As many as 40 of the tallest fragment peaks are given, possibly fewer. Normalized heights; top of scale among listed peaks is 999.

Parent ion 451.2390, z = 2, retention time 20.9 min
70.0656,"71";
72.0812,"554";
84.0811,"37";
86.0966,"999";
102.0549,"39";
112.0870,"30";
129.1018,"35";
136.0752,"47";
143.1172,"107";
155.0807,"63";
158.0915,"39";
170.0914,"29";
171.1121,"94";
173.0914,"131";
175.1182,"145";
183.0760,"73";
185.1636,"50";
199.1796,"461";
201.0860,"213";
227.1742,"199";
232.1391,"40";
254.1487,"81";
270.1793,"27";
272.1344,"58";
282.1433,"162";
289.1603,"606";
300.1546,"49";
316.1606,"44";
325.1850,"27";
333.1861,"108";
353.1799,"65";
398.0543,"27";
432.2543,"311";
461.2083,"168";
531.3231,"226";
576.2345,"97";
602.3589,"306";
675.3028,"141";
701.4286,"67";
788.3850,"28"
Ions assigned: y1 +R = 175.1182 | y2 +N = 289.1603 | y4 +GN[Deamidated] = 461.2083 | y5 +D = 576.2345 | y6 +V = 675.3028 | y7 +L = 788.3850 | b2 +IL = 227.1742 | y1-NH3 = 158.0915 | y2-NH3 = 272.1344 | a2 = 199.1796 | V immonium = 72.0812 | L/I immonium = 86.0966 | R-NH3 immonium = 112.0870
Proposed peptide: ILVDGN[Deamidated]NR (0.99)
Modified residues: deamidation on N6
Monoisotopic mass: 900.4665 Da
Backbone bonds with an ion: 6 of 7
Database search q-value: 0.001
Source protein: Putative Ferredoxin-NADP(+) reductase (NITMOv2_2087, A0A0K2GCC5)
Order not shown by the fragments: G5-N6

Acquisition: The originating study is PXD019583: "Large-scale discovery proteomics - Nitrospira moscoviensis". Sample from Nitrospira moscoviensis. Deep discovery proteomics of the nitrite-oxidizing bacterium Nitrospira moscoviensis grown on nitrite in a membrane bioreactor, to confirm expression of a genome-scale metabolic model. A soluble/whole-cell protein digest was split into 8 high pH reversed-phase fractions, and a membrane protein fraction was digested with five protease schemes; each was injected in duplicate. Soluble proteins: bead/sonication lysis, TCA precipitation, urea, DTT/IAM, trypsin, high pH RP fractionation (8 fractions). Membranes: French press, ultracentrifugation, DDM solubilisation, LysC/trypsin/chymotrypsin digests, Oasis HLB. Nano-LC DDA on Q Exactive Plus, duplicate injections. Recorded for this sample: run type: fraction series; strain: M-1; genome: NZ_CP011801.1; material: cells; medium: NOB mineral salts medium with nitrite; setting: membrane bioreactor, steady state; extract: soluble protein fraction, high pH reversed-phase fractionated; fraction: high pH fraction 2. Proteins were subjected to digestion with trypsin.